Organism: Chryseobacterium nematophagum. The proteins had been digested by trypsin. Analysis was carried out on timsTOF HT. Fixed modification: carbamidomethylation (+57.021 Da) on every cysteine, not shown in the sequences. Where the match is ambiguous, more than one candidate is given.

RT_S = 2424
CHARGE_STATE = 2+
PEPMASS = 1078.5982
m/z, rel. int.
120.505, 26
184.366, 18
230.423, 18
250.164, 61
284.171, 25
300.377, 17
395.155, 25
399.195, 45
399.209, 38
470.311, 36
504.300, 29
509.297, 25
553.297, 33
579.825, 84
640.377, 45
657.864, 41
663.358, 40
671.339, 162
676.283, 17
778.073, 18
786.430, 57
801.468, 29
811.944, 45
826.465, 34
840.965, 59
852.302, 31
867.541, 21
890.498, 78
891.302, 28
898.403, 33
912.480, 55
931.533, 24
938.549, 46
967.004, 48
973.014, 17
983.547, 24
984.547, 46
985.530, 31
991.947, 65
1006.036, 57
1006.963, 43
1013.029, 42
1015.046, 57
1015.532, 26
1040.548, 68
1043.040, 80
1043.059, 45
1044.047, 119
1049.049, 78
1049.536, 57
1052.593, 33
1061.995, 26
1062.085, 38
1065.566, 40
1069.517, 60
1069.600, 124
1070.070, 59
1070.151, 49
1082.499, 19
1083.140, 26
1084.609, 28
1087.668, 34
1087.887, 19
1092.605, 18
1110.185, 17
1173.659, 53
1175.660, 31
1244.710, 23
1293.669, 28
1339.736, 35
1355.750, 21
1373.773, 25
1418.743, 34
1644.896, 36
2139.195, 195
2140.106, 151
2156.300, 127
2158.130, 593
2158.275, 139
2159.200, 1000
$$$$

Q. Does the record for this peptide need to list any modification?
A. No modification to report.

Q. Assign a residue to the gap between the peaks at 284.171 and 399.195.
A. The residue mass of aspartate (D) is 115.027, which matches the gap of 115.024.

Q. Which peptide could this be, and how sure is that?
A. {"YITVGHLQAGSYLLKIDHK": 0.99}

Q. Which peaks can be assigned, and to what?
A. 284.171 y2; 399.195 y3; 640.377 y5; 1173.659 y10; 1244.710 y11; 811.944 y14^2; 671.339 b6; 912.480 b8; 983.547 b9; 1040.548 b10; 1644.896 b15; 1355.750 y12-NH3; 931.533 y17-H2O^2; 1069.600 prec-H2O^2; 1070.070 prec-NH3^2

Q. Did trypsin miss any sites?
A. 1: after K15.